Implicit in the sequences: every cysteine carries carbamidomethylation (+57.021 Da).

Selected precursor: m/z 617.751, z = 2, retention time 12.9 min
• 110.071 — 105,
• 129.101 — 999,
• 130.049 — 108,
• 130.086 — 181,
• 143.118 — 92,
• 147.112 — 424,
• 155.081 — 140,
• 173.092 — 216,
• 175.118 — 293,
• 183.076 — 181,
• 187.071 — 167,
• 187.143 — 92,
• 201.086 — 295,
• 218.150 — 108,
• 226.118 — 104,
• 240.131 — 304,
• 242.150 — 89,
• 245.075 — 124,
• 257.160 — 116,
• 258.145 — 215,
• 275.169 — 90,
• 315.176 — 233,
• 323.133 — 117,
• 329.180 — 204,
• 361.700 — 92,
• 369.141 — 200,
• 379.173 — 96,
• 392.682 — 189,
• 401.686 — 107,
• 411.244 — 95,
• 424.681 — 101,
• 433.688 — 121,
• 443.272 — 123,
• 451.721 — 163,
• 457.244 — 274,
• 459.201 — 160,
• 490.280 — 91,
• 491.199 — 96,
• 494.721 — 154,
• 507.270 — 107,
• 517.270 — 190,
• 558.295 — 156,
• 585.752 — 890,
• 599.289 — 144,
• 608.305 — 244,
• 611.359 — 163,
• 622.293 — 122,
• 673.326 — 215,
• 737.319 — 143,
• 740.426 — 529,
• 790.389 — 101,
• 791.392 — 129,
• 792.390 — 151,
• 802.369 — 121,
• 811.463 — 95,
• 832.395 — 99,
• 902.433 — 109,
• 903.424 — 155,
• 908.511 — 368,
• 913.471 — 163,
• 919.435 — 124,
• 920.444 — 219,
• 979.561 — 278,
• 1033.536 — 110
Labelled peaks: 175.12 -> y1 +R | 379.17 -> y3 +GM(ox) | 507.27 -> y4 +K | 622.29 -> y5 +D | 737.32 -> y6 +D | 433.69 -> y7++ +E | 491.20 -> y8++ +D | 183.08 -> b2 +(pyro)-QA | 369.14 -> b4 +AD | 315.18 -> y3-CH4SO | 443.27 -> y4-CH4SO | 558.30 -> y5-CH4SO | 673.33 -> y6-CH4SO | 802.37 -> y7-CH4SO | 401.69 -> y7-CH4SO++ | 424.68 -> y7-H2O++ | 459.20 -> y8-CH4SO++ | 155.08 -> a2 | 226.12 -> a3 | 585.75 -> prec-CH4SO++
Potential peptides:
1. (pyro)-QAADEDDKGM(ox)R [probable]
Modified residues: cyclisation to pyroglutamate on the N-terminus and oxidation on M10; Chemical formula: C47H75N15O22S; Intensity explained: 30%; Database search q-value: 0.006; Protein: Protein PRRC2A (PRRC2A, P48634); Residues: 812-822; Taxon: Homo sapiens; Observed mass: 1233.487 Da; Residues the ladder does not order: Q1-A2, G9-M10

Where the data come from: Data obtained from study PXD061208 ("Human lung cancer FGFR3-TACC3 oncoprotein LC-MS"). The sample comes from Homo sapiens. The study looks for interaction partners that may mediate oncogenesis driven by the FGFR3-TACC3 fusion in lung cancer. FLAG immunoprecipitates from A549 cells expressing FGFR3 or one of two FGFR3-TACC3 fusion variants (FTS, FTL) were analysed by label-free quantitative proteomics. The sample: strain: A549; material: cell lysate immunoprecipitate; extract: anti-FLAG immunoprecipitation. The peptides come from proteins digested with trypsin. Measured on Orbitrap Exploris 480 (HCD).